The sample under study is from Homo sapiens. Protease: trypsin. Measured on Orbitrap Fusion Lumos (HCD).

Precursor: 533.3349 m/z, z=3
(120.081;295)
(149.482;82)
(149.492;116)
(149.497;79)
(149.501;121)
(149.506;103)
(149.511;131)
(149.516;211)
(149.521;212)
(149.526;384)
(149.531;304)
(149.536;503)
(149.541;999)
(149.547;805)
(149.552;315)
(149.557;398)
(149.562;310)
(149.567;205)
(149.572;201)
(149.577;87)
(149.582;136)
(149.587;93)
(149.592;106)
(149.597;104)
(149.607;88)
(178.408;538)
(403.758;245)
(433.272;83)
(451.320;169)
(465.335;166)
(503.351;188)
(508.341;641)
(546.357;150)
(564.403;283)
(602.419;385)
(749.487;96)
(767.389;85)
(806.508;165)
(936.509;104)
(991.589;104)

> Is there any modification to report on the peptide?
Modified: yes (a TMTpro tag on the N-terminus and a TMTpro tag on K11).

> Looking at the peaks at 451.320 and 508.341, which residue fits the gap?
gap=57.021; residue=glycine (G); residue mass=57.021

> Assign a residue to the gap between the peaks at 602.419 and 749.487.
Here the gap is 147.068, a match for phenylalanine (F) with its residue mass of 147.068.

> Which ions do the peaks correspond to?
120.081 (Imm-F), 451.320 (y1+), 503.351 (b2+), 508.341 (y2+), 602.419 (b3+), 749.487 (b4+), 806.508 (b5+), 991.589 (b8+)

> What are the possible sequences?
[+304.2071]-VVVFGAGGVGK[+304.2071] (confidence 99%)

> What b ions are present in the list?
b2, b3, b4, b5 and b8.

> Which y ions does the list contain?
y1 and y2.

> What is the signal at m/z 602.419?
m/z 602.419 is assigned as b3+, that is, the first 3 residues (VVV), charge 1+.